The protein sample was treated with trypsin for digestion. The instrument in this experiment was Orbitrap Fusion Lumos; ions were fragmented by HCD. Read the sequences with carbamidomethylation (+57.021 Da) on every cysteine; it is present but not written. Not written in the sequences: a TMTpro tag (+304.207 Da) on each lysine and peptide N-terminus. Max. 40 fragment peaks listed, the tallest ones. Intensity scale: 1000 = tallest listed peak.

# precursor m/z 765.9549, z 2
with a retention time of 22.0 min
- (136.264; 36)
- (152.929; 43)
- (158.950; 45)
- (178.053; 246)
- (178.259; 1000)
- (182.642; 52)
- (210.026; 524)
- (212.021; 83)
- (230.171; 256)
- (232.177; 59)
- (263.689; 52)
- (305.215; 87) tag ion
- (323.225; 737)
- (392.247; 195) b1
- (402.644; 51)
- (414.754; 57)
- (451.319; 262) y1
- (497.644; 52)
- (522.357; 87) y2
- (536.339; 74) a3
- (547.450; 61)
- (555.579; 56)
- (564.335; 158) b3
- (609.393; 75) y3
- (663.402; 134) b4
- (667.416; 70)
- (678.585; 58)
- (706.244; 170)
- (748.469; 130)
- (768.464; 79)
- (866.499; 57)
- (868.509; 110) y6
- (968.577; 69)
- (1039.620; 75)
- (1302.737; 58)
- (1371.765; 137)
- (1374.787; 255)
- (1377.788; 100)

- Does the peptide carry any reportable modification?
  No, none to report.

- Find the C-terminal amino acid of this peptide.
  Lysine, written K.

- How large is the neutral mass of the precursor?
  1529.895 Da, which is the difference m/z − 1.00728 multiplied by 2.

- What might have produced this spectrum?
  {"STAVTTGSAK": "99%"}

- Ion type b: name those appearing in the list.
  b1, b3 and b4.